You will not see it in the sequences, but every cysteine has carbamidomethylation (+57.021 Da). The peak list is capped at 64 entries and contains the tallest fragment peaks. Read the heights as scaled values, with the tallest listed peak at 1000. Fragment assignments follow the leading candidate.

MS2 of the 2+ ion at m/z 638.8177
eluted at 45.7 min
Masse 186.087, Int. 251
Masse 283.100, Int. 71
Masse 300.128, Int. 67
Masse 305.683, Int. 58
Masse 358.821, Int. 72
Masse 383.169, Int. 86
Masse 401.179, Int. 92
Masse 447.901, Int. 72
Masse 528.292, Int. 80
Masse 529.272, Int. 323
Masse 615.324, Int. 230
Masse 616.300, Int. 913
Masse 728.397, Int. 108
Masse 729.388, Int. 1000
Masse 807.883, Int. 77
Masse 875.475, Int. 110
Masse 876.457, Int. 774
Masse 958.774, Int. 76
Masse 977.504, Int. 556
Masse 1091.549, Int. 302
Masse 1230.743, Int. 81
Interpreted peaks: 529.27 [y4], 616.30 [y5], 729.39 [y6], 876.46 [y7], 977.50 [y8], 1091.55 [y9], 186.09 [b2], 300.13 [b3], 401.18 [b4], 283.10 [b3-NH3], 383.17 [b4-H2O]
Assignment: NANTFISPQ[+0.9840]QR
Confidence in the match: possible
Runners-up: NANTFISPQQ[+0.9840]R [possible]

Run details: The sample comes from Homo sapiens. Microvesicles isolated from pooled cerebrospinal fluid; proteins separated by SDS-PAGE, gel lanes cut into bands and digested; LC-MS/MS on Q Exactive instruments. Sample details: material: cerebrospinal fluid microvesicles. The digesting enzyme was trypsin. Dissociation method: HCD.